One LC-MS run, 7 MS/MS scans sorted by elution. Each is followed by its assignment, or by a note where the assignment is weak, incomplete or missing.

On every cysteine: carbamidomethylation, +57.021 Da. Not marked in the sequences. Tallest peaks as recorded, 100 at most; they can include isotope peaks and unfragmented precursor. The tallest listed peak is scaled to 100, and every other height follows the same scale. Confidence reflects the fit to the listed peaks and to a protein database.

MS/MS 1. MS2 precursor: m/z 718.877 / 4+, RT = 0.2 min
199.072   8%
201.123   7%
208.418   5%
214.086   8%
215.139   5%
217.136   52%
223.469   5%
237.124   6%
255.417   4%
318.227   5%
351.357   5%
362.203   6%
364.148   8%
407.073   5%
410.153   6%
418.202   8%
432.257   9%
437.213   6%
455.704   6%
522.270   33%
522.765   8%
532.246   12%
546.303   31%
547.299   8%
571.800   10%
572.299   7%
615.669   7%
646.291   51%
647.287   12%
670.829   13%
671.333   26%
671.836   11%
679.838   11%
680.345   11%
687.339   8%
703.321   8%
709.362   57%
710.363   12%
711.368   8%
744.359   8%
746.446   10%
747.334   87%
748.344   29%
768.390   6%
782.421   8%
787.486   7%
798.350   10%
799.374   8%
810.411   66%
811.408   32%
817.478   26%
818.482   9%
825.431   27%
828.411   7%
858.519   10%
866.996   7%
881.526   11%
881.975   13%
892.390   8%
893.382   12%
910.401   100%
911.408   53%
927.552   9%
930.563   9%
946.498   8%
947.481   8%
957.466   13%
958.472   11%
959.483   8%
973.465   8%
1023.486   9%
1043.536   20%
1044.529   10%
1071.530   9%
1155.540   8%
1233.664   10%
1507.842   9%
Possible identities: {"MLSEFLLANPHVLLISAIYTNNNER": 0.90}
Modified residues: none
Monoisotopic mass: 2871.4953 Da
Bond coverage: 6 of 24
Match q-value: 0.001
Observed mass: 2871.479 Da
Fragment ions:
m/z 217.136: a2
m/z 364.148: internal SEF
m/z 418.202: y3
m/z 455.704: y7²⁺
m/z 532.246: y4
m/z 646.291: y5
m/z 747.334: y6
m/z 748.344: y6 isotope
m/z 892.390: y7-H2O
m/z 893.382: y7-NH3
m/z 910.401: y7
m/z 911.408: y7 isotope
m/z 1023.486: y8

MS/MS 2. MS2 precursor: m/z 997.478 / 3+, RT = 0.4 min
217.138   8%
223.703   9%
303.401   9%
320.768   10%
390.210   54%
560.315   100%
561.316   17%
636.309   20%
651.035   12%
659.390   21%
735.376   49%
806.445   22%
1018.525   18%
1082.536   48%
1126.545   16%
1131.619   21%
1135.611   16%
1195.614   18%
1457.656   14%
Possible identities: {"AVAGEAHVPFFSM(ox)GGSSFIEM(ox)FVGLGASR": 0.90}
Modified residues: oxidation on M13 and oxidation on M21
Monoisotopic mass: 2989.4103 Da
Bond coverage: 8 of 28
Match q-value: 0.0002
Observed mass: 2989.412 Da
Fragment ions:
m/z 390.210: y4
m/z 560.315: y6
m/z 561.316: y6 isotope
m/z 636.309: b7
m/z 659.390: y7
m/z 735.376: b8
m/z 806.445: y8
m/z 1018.525: y10-CH4SO
m/z 1082.536: y10
m/z 1131.619: y11-CH4SO
m/z 1195.614: y11

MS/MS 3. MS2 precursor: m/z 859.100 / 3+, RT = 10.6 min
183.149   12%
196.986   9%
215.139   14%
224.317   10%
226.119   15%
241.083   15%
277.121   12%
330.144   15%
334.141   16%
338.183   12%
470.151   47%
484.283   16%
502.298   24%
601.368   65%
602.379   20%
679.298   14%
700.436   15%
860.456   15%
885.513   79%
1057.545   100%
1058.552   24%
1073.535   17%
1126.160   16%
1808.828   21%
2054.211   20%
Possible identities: {"EFGLGKGEIMEIDVPFGSIFAYR": 0.60}
Observed mass: 2574.278 Da
Fragment ions:
m/z 277.121: b2
m/z 334.141: b3
m/z 338.183: y2
m/z 1057.545: y9
m/z 1058.552: y9 isotope

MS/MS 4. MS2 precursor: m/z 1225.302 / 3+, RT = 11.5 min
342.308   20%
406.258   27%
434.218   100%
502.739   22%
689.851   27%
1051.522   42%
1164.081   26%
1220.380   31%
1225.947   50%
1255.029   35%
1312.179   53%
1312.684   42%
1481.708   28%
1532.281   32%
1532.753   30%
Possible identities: {"ELAQGITSNHPEVELIILLVDERPEEVTDMQR": 0.60}
Observed mass: 3672.884 Da
Fragment ions:
m/z 434.218: y3
m/z 1051.522: b10
m/z 1312.179: y22²⁺
m/z 1312.684: y22²⁺ isotope

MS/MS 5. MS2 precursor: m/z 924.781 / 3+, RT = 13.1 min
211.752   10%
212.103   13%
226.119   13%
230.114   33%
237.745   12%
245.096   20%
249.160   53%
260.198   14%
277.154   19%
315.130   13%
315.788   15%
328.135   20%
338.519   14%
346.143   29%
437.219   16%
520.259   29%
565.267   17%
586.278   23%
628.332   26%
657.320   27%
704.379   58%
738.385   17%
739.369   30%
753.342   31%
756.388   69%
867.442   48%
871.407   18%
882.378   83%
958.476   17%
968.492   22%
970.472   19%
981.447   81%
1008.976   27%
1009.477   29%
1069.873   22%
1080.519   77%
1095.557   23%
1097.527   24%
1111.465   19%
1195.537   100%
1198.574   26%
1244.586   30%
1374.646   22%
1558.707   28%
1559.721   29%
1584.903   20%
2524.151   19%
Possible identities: {"TQLQDAVPM(ox)TLGQEFETYALMVDR": 0.90}
Modified residues: oxidation on M9
Monoisotopic mass: 2771.3146 Da
Bond coverage: 11 of 23
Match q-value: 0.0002
Observed mass: 2771.321 Da
Fragment ions:
m/z 212.103: b2-H2O
m/z 230.114: b2
m/z 245.096: internal PM(ox)
m/z 315.130: internal QDA
m/z 328.135: internal PM(ox)T-H2O
m/z 346.143: internal PM(ox)T
m/z 520.259: y4
m/z 586.278: b5
m/z 657.320: b6
m/z 704.379: y6
m/z 738.385: b7-H2O
m/z 739.369: b7-NH3
m/z 756.388: b7
m/z 867.442: y7
m/z 968.492: y8
m/z 1008.976: y17²⁺
m/z 1009.477: y17²⁺ isotope
m/z 1080.519: y9-NH3
m/z 1097.527: y9
m/z 1244.586: y10
m/z 1558.707: y13
m/z 1559.721: y13 isotope

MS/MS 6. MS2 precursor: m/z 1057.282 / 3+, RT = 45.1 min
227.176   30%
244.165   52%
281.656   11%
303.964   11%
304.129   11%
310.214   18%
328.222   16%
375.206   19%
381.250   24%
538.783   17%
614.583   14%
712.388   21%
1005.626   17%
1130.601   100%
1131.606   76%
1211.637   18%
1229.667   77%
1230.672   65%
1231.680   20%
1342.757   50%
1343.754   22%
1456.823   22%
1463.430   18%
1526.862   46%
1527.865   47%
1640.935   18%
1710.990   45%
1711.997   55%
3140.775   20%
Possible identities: {"LITASSFVETLALIAIALLVGTFLSHLMPK": 0.90}
Modified residues: none
Monoisotopic mass: 3168.8236 Da
Bond coverage: 10 of 29
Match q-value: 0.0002
Observed mass: 3168.824 Da
Fragment ions:
m/z 227.176: b2
m/z 244.165: y2
m/z 310.214: b3-H2O
m/z 328.222: b3
m/z 375.206: y3
m/z 381.250: b4-H2O
m/z 712.388: y6
m/z 1130.601: y10
m/z 1131.606: y10 isotope
m/z 1211.637: y11-H2O
m/z 1229.667: y11
m/z 1230.672: y11 isotope
m/z 1231.680: y11 2nd isotope
m/z 1342.757: y12
m/z 1343.754: y12 isotope
m/z 1526.862: y14
m/z 1527.865: y14 isotope
m/z 1710.990: y16
m/z 1711.997: y16 isotope

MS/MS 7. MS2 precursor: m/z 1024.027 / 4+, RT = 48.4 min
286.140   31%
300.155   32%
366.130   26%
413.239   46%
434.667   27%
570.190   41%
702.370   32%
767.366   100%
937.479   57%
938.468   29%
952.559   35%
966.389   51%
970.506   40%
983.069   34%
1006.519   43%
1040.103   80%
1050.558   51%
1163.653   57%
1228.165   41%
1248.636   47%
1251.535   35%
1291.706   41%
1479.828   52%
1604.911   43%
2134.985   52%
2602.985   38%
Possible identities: {"GM(ox)YDSPIDAAVDLYLDFLNVFISILQIIGIFSDRDK": 0.90}
Modified residues: oxidation on M2
Monoisotopic mass: 4092.0806 Da
Bond coverage: 9 of 35
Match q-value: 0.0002
Observed mass: 4092.079 Da
Fragment ions:
m/z 286.140: internal AVD
m/z 300.155: internal IDA
m/z 366.130: internal YDS
m/z 570.190: b5
m/z 767.366: y6
m/z 937.479: y8
m/z 966.389: b9
m/z 1050.558: y9
m/z 1163.653: y10
m/z 1251.535: b12
m/z 1291.706: y11
m/z 1604.911: y14

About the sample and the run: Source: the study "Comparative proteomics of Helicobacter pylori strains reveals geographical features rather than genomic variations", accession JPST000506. The protease here was trypsin.